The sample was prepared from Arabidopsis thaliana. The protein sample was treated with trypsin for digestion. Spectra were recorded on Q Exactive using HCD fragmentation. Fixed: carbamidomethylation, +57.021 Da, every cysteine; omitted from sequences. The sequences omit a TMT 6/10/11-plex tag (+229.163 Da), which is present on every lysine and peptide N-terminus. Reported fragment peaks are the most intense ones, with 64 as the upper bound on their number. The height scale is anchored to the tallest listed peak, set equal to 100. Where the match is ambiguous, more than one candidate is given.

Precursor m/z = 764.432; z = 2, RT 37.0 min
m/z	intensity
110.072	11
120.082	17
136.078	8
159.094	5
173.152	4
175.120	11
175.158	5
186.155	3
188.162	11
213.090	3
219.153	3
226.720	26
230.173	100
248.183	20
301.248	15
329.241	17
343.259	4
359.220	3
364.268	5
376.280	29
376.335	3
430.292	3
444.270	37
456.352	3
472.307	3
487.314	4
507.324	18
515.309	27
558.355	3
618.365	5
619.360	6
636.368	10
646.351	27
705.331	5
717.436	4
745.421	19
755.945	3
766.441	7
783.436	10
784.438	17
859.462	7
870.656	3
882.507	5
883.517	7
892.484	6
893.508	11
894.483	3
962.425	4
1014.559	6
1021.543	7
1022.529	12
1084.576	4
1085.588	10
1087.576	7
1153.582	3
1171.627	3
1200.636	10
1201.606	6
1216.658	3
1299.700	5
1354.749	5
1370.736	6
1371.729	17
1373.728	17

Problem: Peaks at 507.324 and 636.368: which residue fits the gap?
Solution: Observed 129.044, residue mass 129.043, matched to glutamate (E).

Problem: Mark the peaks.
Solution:
376.280  y1
507.324  y2
636.368  y3
783.436  y4
882.507  y5
1084.576  y7
329.241  b1
444.270  b2
515.309  b3
646.351  b4
745.421  b5
892.484  b6
1021.543  b7
618.365  y3-H2O
301.248  a1
487.314  a3
120.082  imm(F)
230.173  intact tag

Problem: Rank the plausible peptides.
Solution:
- VDAMVFEMK [99%]

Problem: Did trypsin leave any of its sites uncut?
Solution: Zero missed sites.

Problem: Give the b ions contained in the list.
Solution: b1, b2, b3, b4, b5, b6 and b7.

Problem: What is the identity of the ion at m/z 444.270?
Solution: The peak at m/z 444.270 is the ion b2, which here means the first 2 residues (VD), charge 1+.